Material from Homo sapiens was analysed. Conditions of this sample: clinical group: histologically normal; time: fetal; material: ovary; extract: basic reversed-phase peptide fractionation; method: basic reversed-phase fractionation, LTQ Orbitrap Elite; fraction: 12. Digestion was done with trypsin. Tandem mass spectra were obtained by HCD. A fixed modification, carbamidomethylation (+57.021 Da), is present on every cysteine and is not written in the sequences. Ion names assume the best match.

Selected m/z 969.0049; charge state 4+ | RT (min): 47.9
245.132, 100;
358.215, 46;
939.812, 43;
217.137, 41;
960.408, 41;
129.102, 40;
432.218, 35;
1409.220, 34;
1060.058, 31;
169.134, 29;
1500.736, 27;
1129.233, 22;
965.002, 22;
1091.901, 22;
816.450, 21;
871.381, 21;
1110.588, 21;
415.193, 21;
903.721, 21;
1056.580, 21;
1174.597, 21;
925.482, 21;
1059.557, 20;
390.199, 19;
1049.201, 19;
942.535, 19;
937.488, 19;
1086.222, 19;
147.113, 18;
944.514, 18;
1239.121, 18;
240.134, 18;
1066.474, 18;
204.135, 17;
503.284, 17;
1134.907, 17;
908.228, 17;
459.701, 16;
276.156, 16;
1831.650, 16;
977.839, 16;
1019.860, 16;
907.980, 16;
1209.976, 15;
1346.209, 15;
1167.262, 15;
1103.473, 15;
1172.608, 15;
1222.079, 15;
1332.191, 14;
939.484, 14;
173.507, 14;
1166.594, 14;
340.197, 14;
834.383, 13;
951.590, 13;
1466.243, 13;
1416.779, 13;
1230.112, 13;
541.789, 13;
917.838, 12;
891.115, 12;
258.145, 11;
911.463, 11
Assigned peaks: 147.113: y1 | 276.156: y2 | 390.199: y3 | 503.284: y4 | 816.450: y7 | 944.514: y8 | 1059.557: y19^2 | 1174.597: y21^2 | 1239.121: y22^2 | 939.484: y26^3 | 1209.976: y33^3 | 245.132: b2 | 358.215: b3 | 942.535: b8 | 1056.580: b9 | 129.102: y1-H2O | 258.145: y2-H2O | 1230.112: y22-H2O^2 | 1172.608: b22-NH3^2 | 217.137: a2 | 340.197: internal PGGK | 939.812: y26^3+i | 1060.058: y19^2+i
Top hit: LMLLEKDVNPGGKEETPGQRPAVTETHQLAELNEK via the M+1 peak
Match confidence: fairly confident, 90%
Modifications: none
Chemical formula: C166H275N47O57S
Explained intensity: 44%
Backbone bonds with an ion: 13 of 34
Protein: Serine/arginine repetitive matrix protein 2 (SRRM2, Q9UQ35)
Residues: 96-130
Species: Homo sapiens
Precursor neutral mass: 3871.990 Da (M+1 peak)
Stretches of unproven order: L1-M2, L4-V8, P10-K13, E15-T16, P17-H27, L29-E31